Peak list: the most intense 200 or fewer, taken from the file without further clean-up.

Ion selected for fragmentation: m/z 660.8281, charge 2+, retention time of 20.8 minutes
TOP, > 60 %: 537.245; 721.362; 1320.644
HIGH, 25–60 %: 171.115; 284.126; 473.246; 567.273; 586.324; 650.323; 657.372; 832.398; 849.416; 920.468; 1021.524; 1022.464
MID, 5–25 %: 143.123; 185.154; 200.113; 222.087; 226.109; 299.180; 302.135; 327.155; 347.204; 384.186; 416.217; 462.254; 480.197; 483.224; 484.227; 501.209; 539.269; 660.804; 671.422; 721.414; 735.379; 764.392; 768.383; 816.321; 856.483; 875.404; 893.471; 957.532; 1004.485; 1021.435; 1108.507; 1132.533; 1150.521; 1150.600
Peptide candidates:
1) VAETAQAIGDM[Oxidation]AK (0.99)
Theoretical neutral mass: 1319.6391 Da
Error: +1.9 ppm
Matched intensity: 63%
Cleavages seen: 8 of 12
Protein match: Uncharacterized protein (Zm00014a_005107, A0A3L6FT46)
Species: Zea mays
Neutral mass: 1319.642 Da
Fragment matches:
- a(2), 143.123
- b(2), 171.115
- internal-AET-H2O, 284.126
- internal-AET, 302.135
- y(8)-H2O++, 416.217
- y(5)-CH4SO, 473.246
- y(4), 480.197
- y(5), 537.245
- y(11)-NH3++, 567.273
- y(6)-CH4SO, 586.324
- y(6), 650.323
- y(7)-CH4SO, 657.372
- y(7), 721.362
- y(8)-NH3, 832.398
- y(8), 849.416
- y(9), 920.468
- y(10)-NH3, 1004.485
- y(10), 1021.524
- y(11)-H2O, 1132.533
- y(11), 1150.521
- parent, 1320.644

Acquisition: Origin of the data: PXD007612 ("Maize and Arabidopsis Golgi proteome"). Species listed for the study: Arabidopsis thaliana and Zea mays. The study compares the proteomes of ER and Golgi membranes isolated by flotation centrifugation from etiolated maize coleoptiles and young Arabidopsis leaves, focusing on cell wall synthesis enzymes. Maize Golgi membranes were further separated by free-flow electrophoresis into fractions to examine how the proteins are distributed across them. The protein sample was treated with trypsin for digestion. Instrument for these spectra: TripleTOF 5600.